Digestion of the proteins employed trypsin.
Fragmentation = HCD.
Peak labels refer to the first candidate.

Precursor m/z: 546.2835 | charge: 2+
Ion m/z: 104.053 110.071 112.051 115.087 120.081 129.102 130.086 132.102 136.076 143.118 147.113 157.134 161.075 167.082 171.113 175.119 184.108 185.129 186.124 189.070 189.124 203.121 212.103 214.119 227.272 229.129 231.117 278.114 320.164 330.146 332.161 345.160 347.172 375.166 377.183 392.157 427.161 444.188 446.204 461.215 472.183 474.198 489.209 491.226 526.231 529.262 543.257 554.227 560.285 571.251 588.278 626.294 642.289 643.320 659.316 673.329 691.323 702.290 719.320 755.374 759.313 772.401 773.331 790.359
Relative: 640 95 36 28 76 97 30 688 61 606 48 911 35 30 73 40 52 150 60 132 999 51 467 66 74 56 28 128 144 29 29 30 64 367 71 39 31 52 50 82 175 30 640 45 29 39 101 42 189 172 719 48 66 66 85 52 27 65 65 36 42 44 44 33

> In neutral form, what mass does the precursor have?
1090.552 Da = 2 × (m/z − 1.00728).

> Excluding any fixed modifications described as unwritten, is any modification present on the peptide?
No, there is none to report.

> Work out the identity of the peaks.
104.053 [Imm-M], 132.102 [y1], 136.076 [Imm-Y], 157.134 [a2], 171.113 [y2-18], 185.129 [b2], 189.124 [y2], 320.164 [y3], 345.160 [int NVM], 375.166 [int PNY], 377.183 [int YNV], 392.157 [int NYN], 489.209 [int PNYN], 491.226 [int NYNV], 588.278 [int PNYNV], 673.329 [b6], 719.320 [int PNYNVM], 755.374 [b7-17], 772.401 [b7]

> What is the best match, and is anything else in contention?
  AIPNYNVMGL - 0.99

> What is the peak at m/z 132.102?
At m/z 132.102: y1, corresponding to the last residue (L), charge 1+.

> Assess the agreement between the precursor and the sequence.
Computed m/z 546.2813, giving +4.0 ppm error.